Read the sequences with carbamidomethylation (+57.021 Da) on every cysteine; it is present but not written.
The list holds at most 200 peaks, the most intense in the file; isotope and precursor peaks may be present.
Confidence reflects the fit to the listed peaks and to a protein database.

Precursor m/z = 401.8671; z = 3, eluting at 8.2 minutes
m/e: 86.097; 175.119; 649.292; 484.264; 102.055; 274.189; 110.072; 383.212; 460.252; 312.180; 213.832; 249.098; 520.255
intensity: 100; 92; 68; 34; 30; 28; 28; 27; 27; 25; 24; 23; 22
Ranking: {"ARYEEATAHR": "almost certain"}
Elemental formula: C50H78N18O17; Precursor error: +0.2 ppm; Bond coverage: 6 of 9; Observed mass: 1202.579 Da
Fragment assignments:
102.055 → immonium E
110.072 → immonium H
175.119 → y(1)
312.180 → y(2)
383.212 → y(3)
484.264 → y(4)
520.255 → b(4)
649.292 → b(5)

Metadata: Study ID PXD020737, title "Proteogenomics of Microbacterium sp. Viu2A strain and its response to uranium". Taxonomy: Microbacterium sp. Recorded for this sample: strain: Viu2A. The protease used was trypsin. Data acquired on Q Exactive HF.